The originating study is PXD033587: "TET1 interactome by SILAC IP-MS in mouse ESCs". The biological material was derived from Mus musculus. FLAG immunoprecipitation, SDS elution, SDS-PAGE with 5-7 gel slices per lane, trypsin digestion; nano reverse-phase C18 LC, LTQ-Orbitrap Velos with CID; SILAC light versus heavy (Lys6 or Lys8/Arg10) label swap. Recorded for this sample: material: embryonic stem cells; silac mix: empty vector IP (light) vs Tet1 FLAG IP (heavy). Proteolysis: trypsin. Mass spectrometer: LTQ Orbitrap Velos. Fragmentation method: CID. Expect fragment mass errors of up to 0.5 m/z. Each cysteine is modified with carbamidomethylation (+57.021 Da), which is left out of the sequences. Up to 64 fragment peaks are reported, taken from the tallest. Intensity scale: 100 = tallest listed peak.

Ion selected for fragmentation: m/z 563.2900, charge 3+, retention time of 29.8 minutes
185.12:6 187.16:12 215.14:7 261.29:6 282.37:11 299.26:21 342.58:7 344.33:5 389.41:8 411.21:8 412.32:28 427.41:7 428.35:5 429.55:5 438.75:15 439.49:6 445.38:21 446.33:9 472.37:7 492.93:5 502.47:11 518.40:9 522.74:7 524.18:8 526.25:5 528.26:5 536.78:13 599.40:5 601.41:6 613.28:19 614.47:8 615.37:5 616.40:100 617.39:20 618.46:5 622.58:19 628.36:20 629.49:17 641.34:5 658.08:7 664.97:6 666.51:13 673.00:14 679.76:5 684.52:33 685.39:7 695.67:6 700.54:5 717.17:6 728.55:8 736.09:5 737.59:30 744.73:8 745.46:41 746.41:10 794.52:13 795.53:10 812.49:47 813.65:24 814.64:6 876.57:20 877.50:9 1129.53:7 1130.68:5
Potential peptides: {"TLETPAAQMEGFLNR[Label:13C(6)15N(4)]": "99%"}
Mods: a heavy SILAC label on R15
Molecular formula: C66[13C]6H116N16[15N]4O24S
Theoretical neutral mass: 1686.8275 Da
Bonds covered: 11 of 14
Protein: Spectrin beta chain, non-erythrocytic 1 (Sptbn1, Q62261)
Location: 2191-2205
Stretches of unproven order: T1-L2, P5-A7
Marked peaks: y1+ at 185.12, a2+ at 187.16, b2+ at 215.14, y2+ at 299.26, b3+ at 344.33, y3+ at 412.32, y7++ at 438.75, b4+ at 445.38, b4+ isotope at 446.33, b9++ at 472.37, b10++ at 536.78, y5-NH3+ at 599.40, b6+ or y11-H2O++ at 613.28, y5+ at 616.40, y5+ isotope at 617.39, y11++ at 622.58, y12++ at 673.00, b7+ at 684.52, b7+ isotope at 685.39, y13++ at 737.59, y6+ at 745.46, y6+ isotope at 746.41, b8+ at 812.49, b8+ isotope at 813.65, y7+ at 876.57, y7+ isotope at 877.50, b11+ at 1129.53, b11+ isotope at 1130.68